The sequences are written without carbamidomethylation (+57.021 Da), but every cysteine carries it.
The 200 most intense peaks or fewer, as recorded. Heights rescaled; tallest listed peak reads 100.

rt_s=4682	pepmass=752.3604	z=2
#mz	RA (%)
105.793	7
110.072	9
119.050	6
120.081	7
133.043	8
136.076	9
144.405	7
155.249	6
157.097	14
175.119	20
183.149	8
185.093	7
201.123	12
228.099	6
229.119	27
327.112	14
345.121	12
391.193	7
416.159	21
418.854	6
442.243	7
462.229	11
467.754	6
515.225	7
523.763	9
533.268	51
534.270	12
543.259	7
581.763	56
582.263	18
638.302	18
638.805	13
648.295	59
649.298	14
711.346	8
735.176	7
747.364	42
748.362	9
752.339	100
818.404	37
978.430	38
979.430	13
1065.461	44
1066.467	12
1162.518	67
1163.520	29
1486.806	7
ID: LDLPSCAVDAASER, confident
Modifications: only the fixed ones
Elemental formula: C61H102N18O24S
Share of listed intensity explained: 76%
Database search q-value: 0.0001
From protein: Beta-ureidopropionase (UPB1, A0A671XIF1)
Position in protein: 37-50
Observed mass: 1502.706 Da
Residues whose order the peaks leave open: L1-D2, S12-E13
What each peak is: y1 at 175.119, y3 at 391.193, y4 at 462.229, y5 at 533.268, y6 at 648.295, y7 at 747.364, y8 at 818.404, y9 at 978.430, y10 at 1065.461, y11 at 1162.518, y11 2+ at 581.763, y12 2+ at 638.302, b2 at 229.119, a2 at 201.123, int PS-CO at 157.097, int PS at 185.093, int PSC-H2O at 327.112, int PSC at 345.121, int PSCA at 416.159, int PSCAV at 515.225, C(cam) immonium at 133.043, y5 M+1 at 534.270, y11 2+ M+1 at 582.263, y12 2+ M+1 at 638.805, y6 M+1 at 649.298, y7 M+1 at 748.362, y9 M+1 at 979.430, y10 M+1 at 1066.467, y11 M+1 at 1163.520

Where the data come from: Organism: Sparus aurata. Conditions of this sample: material: liver; trial: net handling; time: 45 days. Protease for the digest: trypsin. Mass spectrometer: Q Exactive.